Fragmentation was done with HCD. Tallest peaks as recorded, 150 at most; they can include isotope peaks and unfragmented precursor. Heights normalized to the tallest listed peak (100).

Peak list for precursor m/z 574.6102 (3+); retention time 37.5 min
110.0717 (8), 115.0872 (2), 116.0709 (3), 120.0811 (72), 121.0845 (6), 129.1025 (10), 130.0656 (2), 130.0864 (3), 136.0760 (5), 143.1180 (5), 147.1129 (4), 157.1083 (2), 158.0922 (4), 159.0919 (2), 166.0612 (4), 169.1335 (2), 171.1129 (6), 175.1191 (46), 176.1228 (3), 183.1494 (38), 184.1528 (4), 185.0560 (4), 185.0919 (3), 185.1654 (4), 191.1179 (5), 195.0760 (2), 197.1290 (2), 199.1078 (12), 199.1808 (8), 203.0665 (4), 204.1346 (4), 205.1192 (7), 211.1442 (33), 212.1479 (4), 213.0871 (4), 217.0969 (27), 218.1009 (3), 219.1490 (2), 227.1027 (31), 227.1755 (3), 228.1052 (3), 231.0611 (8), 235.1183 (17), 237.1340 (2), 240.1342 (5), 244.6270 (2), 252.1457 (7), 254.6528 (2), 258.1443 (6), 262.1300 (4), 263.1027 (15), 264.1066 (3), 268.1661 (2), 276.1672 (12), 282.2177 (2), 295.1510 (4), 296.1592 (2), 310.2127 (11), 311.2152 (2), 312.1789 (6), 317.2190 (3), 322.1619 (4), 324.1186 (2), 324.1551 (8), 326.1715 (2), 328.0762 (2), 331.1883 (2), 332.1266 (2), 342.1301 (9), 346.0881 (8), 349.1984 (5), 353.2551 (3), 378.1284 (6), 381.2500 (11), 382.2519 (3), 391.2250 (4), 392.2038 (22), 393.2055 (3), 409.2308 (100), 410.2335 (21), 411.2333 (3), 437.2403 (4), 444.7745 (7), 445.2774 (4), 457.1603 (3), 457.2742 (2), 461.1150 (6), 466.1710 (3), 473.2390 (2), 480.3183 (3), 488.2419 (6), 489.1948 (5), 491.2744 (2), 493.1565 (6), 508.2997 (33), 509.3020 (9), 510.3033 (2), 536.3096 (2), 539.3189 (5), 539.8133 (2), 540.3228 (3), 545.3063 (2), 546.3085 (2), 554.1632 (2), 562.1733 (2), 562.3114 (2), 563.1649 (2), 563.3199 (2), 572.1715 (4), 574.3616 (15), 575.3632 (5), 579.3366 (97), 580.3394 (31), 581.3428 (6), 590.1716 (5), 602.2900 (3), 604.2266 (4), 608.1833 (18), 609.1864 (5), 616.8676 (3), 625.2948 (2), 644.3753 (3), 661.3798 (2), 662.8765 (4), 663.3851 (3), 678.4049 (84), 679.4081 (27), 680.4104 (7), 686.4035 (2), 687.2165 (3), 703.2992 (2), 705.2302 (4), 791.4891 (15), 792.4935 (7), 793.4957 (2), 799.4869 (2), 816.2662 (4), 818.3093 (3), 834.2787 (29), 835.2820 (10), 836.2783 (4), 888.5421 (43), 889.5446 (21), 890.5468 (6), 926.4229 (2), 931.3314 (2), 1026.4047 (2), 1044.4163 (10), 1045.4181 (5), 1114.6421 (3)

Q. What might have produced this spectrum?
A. FDDDDPEPLVAVPHR
Confidence: confident, 99%
Competing matches: n/a

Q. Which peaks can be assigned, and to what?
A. 175.1191 = y1+, 312.1789 = y2+, 409.2308 = y3+, 205.1192 = y3++, 508.2997 = y4+, 254.6528 = y4++, 579.3366 = y5+, 678.4049 = y6+, 791.4891 = y7+, 888.5421 = y8+, 444.7745 = y8++, 1114.6421 = y10+, 263.1027 = b2+, 378.1284 = b3+, 493.1565 = b4+, 608.1833 = b5+, 705.2302 = b6+, 834.2787 = b7+, 931.3314 = b8+, 1044.4163 = b9+, 157.1083 = y1-H2O+, 158.0922 = y1-NH3+, 295.1510 = y2-NH3+, 392.2038 = y3-NH3+, 491.2744 = y4-NH3+, 562.3114 = y5-NH3+, 661.3798 = y6-NH3+, 590.1716 = b5-H2O+, 816.2662 = b7-H2O+, 1026.4047 = b9-H2O+, 143.1180 = int(VA-CO), 169.1335 = int(VP-CO), 171.1129 = int(VA), 183.1494 = int(PL-CO), 185.0919 = int(DP-CO), 197.1290 = int(VP), 199.1078 = int(PE-CO), 203.0665 = int(DD-CO), 211.1442 = int(PL), 213.0871 = int(DP), 227.1027 = int(PE), 231.0611 = int(DD), 235.1183 = int(PH), 268.1661 = int(AVP), 310.2127 = int(PLV), 324.1186 = int(DPE-H2O), 324.1551 = int(PEP), 342.1301 = int(DPE), 346.0881 = int(DDD), 381.2500 = int(PLVA), 437.2403 = int(PEPL), 457.1603 = int(DDPE), 461.1150 = int(DDDD), 480.3183 = int(PLVAV), 536.3096 = int(PEPLV), 110.0717 = Imm-H, 120.0811 = Imm-F, 121.0845 = Imm-F M+1, 176.1228 = y1+ M+1, 184.1528 = int(PL-CO) M+1, 212.1479 = int(PL) M+1, 228.1052 = int(PE) M+1, 264.1066 = b2+ M+1, 311.2152 = int(PLV) M+1, 382.2519 = int(PLVA) M+1, 393.2055 = y3-NH3+ M+1, 410.2335 = y3+ M+1, 411.2333 = y3+ M+2, 445.2774 = y8++ M+1, 509.3020 = y4+ M+1, 510.3033 = y4+ M+2, 580.3394 = y5+ M+1, 581.3428 = y5+ M+2, 609.1864 = b5+ M+1, 679.4081 = y6+ M+1, 680.4104 = y6+ M+2, 792.4935 = y7+ M+1, 793.4957 = y7+ M+2, 835.2820 = b7+ M+1, 836.2783 = b7+ M+2, 889.5446 = y8+ M+1, 890.5468 = y8+ M+2, 1045.4181 = b9+ M+1

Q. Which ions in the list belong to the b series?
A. b2, b3, b4, b5, b6, b7, b8 and b9.